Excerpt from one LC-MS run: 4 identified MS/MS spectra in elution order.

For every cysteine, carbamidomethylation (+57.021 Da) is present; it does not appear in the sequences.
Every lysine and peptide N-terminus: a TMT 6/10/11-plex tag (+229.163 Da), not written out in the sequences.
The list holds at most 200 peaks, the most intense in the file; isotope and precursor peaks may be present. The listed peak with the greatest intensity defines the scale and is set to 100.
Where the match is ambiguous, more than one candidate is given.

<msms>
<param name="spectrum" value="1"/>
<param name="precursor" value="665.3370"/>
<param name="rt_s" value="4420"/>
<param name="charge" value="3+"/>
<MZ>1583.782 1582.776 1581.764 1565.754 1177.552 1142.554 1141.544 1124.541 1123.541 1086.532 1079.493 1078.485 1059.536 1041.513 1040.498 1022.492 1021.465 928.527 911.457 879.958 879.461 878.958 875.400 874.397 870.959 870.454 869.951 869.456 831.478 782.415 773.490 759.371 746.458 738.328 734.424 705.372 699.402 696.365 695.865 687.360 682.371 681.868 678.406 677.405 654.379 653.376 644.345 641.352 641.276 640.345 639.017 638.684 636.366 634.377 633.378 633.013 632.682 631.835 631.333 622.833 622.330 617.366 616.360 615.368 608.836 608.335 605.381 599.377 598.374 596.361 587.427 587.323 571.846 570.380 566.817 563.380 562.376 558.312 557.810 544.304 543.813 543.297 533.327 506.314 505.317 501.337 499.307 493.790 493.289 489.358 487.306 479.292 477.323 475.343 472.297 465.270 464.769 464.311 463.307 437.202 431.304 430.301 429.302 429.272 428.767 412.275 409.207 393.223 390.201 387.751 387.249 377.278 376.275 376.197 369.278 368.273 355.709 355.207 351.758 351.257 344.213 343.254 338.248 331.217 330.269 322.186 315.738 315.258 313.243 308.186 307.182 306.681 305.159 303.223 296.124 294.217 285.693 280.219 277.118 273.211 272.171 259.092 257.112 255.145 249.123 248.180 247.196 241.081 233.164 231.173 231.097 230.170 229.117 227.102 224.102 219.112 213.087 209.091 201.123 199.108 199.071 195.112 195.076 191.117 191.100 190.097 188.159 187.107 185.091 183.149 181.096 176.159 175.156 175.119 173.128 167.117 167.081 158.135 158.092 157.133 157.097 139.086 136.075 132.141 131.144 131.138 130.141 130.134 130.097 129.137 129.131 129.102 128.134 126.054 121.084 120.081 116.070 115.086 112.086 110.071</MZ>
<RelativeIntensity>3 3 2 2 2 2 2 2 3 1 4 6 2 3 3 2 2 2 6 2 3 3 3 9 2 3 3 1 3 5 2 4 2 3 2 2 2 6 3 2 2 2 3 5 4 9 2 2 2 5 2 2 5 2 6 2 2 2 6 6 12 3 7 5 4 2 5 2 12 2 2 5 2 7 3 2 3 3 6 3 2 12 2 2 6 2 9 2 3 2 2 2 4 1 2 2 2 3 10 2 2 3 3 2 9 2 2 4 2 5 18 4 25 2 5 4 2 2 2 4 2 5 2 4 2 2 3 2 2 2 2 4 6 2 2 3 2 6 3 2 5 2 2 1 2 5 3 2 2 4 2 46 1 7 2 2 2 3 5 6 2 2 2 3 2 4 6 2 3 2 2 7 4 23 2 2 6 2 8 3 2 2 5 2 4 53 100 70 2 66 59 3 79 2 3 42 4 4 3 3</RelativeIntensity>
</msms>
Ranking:
1. KADT[+79.9663]EEEFLAFR	99%
Annotation: 175.12 [y1] | 322.19 [y2] | 393.22 [y3] | 653.38 [y5] | 782.42 [y6] | 911.46 [y7] | 1040.50 [y8] | 587.43 [b1] | 294.22 [b1++] | 773.49 [b3] | 387.25 [b3++] | 158.09 [y1-NH3] | 305.16 [y2-NH3] | 376.20 [y3-NH3] | 1022.49 [y8-H2O] | 1123.54 [y9-H3PO4] | 428.77 [b4-H3PO4++] | 493.29 [b5-H3PO4++] | 557.81 [b6-H3PO4++] | 622.33 [b7-H3PO4++] | 695.87 [b8-H3PO4++] | 632.68 [precursor-H3PO4+++] | 390.20 [EFL internal] | 112.09 [imm R-NH3] | 120.08 [imm F] | 230.17 [tag ion] | 128.13 [reporter] | 129.13 [reporter] | 129.14 [reporter] | 130.13 [reporter] | 130.14 [reporter] | 131.14 [reporter] | 131.14 [reporter] | 121.08 [imm F isotope] | 132.14 [reporter isotope] | 231.17 [tag ion isotope] | 387.75 [b3++ isotope] | 429.27 [b4-H3PO4++ isotope] | 493.79 [b5-H3PO4++ isotope] | 558.31 [b6-H3PO4++ isotope] | 622.83 [b7-H3PO4++ isotope] | 633.01 [precursor-H3PO4+++ isotope] | 654.38 [y5 isotope] | 1124.54 [y9-H3PO4 isotope]

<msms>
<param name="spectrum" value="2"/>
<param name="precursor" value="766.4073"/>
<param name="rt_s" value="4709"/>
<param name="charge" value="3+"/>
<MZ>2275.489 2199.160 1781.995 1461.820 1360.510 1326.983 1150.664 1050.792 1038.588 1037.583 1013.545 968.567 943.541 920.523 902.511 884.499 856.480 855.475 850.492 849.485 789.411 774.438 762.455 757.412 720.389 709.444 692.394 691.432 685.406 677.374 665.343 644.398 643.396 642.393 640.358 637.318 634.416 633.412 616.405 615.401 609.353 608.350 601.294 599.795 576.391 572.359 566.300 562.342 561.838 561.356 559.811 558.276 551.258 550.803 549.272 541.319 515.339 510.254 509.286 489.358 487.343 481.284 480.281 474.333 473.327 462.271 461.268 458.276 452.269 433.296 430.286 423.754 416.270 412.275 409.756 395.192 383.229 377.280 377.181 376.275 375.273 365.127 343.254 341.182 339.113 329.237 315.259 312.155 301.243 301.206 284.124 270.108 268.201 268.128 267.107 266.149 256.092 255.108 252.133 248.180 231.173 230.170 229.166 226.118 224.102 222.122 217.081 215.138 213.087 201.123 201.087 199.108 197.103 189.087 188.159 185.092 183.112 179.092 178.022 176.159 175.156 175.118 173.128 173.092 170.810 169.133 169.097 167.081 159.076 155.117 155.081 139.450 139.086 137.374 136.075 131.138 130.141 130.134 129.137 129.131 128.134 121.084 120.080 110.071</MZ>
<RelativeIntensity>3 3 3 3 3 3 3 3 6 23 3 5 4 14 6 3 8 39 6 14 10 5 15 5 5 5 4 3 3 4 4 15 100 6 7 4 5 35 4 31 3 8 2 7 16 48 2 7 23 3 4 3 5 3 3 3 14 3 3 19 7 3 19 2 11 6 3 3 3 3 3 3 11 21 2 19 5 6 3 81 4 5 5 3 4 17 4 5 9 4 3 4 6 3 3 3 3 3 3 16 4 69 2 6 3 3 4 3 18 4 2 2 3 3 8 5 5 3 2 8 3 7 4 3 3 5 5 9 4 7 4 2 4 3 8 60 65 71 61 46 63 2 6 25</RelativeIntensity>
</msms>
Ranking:
1. VSVGAPDLS[+79.9663]LEASEGSIK	99%
Annotation: 376.28 [y1] | 489.36 [y2] | 576.39 [y3] | 633.41 [y4] | 762.46 [y5] | 849.49 [y6] | 920.52 [y7] | 329.24 [b1] | 416.27 [b2] | 515.34 [b3] | 572.36 [b4] | 643.40 [b5] | 855.48 [b7] | 968.57 [b8] | 615.40 [y4-H2O] | 902.51 [y7-H2O] | 1037.58 [b9-H3PO4] | 1150.66 [b10-H3PO4] | 301.24 [a1] | 487.34 [a3] | 159.08 [AS internal] | 169.10 [AP internal] | 173.09 [EA-CO internal] | 173.13 [SI-CO internal] | 183.11 [SI-H2O internal] | 185.09 [PD-CO internal] | 189.09 [SE-CO internal] | 201.09 [EA internal] | 201.12 [SI internal] | 213.09 [PD internal] | 217.08 [SE internal] | 226.12 [GAP internal] | 284.12 [APD internal] | 230.17 [tag ion] | 128.13 [reporter] | 129.13 [reporter] | 129.14 [reporter] | 130.13 [reporter] | 130.14 [reporter] | 131.14 [reporter] | 231.17 [tag ion isotope] | 377.28 [y1 isotope] | 616.41 [y4-H2O isotope] | 634.42 [y4 isotope] | 644.40 [b5 isotope] | 850.49 [y6 isotope] | 856.48 [b7 isotope] | 1038.59 [b9-H3PO4 isotope]

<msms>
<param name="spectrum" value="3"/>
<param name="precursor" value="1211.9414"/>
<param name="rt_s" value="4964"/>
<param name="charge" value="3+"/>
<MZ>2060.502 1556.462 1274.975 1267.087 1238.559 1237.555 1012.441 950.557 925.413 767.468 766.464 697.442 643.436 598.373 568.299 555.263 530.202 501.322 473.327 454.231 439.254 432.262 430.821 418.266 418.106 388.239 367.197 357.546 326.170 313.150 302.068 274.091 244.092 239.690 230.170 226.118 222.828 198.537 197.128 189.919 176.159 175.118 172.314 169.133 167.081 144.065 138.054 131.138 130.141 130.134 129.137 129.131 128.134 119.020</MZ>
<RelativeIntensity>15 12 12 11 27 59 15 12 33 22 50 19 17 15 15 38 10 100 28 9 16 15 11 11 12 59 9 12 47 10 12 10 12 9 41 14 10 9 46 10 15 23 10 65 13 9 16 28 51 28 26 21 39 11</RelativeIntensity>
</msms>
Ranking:
1. SALPVS[+79.9663]PSISSAPVPVEIENLPQSPGTDQHDR	90%
Annotation: 175.12 [y1] | 555.26 [y4] | 925.41 [y8] | 1012.44 [y9] | 1237.56 [y11] | 388.24 [b2] | 501.32 [b3] | 598.37 [b4] | 697.44 [b5] | 766.46 [b6-H3PO4] | 950.56 [b8-H3PO4] | 473.33 [a3] | 169.13 [PV-CO internal] | 197.13 [PV internal] | 226.12 [PQ internal] | 244.09 [EN internal] | 313.15 [PQS internal] | 326.17 [PVE internal] | 439.25 [PVEI internal] | 454.23 [ENLP internal] | 568.30 [PVEIE internal] | 230.17 [tag ion] | 128.13 [reporter] | 129.13 [reporter] | 129.14 [reporter] | 130.13 [reporter] | 130.14 [reporter] | 131.14 [reporter] | 767.47 [b6-H3PO4 isotope] | 1238.56 [y11 isotope]

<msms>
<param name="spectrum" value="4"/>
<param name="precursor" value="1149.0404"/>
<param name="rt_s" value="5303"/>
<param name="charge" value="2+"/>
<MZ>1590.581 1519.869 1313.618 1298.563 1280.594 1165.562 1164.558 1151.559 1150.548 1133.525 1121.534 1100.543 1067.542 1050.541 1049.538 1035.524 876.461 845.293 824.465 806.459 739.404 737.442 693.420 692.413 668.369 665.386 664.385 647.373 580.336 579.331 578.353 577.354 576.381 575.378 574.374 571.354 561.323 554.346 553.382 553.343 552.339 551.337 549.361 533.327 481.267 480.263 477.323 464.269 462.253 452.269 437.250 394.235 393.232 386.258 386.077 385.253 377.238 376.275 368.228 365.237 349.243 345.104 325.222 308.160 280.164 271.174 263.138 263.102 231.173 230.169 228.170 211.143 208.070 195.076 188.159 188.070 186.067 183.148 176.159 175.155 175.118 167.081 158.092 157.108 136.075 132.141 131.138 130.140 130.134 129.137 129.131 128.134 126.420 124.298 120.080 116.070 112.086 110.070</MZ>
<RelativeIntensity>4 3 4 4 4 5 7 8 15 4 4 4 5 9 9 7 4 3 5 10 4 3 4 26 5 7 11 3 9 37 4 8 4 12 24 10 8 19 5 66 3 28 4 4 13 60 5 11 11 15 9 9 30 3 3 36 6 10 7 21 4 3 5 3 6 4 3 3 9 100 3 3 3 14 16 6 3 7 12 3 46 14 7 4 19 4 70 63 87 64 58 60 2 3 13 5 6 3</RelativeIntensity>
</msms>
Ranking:
1. YSVLNNDDYFADVS[+79.9663]PLR	99%
Annotation: 175.12 [y1] | 385.25 [y3] | 393.23 [b1] | 480.26 [b2] | 579.33 [b3] | 692.41 [b4] | 806.46 [b5] | 1035.52 [b7] | 1313.62 [b9] | 157.11 [y1-H2O] | 158.09 [y1-NH3] | 271.17 [y2-NH3] | 368.23 [y3-NH3] | 553.34 [y5-H3PO4] | 668.37 [y6-H3PO4] | 739.40 [y7-H3PO4] | 1049.54 [y9-H3PO4] | 1164.56 [y10-H3PO4] | 462.25 [b2-H2O] | 561.32 [b3-H2O] | 1133.53 [b8-NH3] | 365.24 [a1] | 452.27 [a2] | 551.34 [a3] | 183.15 [PL-CO internal] | 211.14 [PL internal] | 345.10 [NDD internal] | 112.09 [imm R-NH3] | 120.08 [imm F] | 136.08 [imm Y] | 230.17 [tag ion] | 128.13 [reporter] | 129.13 [reporter] | 129.14 [reporter] | 130.13 [reporter] | 130.14 [reporter] | 131.14 [reporter] | 132.14 [reporter isotope] | 231.17 [tag ion isotope] | 386.26 [y3 isotope] | 394.24 [b1 isotope] | 481.27 [b2 isotope] | 552.34 [a3 isotope] | 554.35 [y5-H3PO4 isotope] | 580.34 [b3 isotope] | 693.42 [b4 isotope] | 1050.54 [y9-H3PO4 isotope] | 1165.56 [y10-H3PO4 isotope]

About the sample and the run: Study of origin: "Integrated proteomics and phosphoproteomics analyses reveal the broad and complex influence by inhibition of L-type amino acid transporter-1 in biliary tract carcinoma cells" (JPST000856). Organism(s): Homo sapiens. The sample: strain: KKU-100; material: biliary tract cancer cells; extract: IMAC phosphopeptide enrichment. Proteins were proteolysed with trypsin. The measurements were made on Q Exactive.